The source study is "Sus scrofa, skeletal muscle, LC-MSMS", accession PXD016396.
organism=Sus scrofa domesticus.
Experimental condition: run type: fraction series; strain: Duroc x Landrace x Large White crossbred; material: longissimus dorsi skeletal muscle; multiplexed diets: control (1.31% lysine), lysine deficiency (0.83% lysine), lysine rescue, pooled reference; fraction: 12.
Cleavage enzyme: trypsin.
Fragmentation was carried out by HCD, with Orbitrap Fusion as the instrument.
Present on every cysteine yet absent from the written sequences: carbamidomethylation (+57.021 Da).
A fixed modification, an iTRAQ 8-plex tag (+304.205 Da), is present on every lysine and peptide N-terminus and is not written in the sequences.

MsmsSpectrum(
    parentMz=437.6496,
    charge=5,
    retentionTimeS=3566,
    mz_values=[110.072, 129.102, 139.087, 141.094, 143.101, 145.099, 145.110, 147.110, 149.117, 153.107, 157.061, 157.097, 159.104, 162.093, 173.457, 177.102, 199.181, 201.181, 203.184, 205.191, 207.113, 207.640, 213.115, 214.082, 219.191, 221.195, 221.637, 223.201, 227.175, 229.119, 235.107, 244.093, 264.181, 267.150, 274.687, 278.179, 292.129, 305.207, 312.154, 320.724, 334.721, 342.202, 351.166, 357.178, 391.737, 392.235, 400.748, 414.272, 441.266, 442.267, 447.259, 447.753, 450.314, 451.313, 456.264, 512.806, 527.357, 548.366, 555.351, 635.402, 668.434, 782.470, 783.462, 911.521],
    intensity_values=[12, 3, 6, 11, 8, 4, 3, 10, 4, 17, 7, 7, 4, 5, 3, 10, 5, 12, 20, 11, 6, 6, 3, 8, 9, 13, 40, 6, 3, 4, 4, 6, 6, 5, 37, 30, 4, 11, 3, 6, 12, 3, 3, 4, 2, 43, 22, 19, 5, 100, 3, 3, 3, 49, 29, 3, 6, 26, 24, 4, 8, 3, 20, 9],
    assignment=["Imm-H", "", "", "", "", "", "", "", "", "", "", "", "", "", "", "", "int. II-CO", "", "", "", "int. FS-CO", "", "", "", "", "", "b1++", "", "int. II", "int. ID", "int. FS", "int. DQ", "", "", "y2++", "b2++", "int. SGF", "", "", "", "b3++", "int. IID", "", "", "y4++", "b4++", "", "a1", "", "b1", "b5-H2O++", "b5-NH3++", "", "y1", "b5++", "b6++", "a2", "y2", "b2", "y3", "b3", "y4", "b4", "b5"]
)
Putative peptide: HIIDQLSSGFFSPK
Chance of being right: 0.99
Error: -3.8 ppm
Bond coverage: 10 of 13
Neutral mass: 2183.212 Da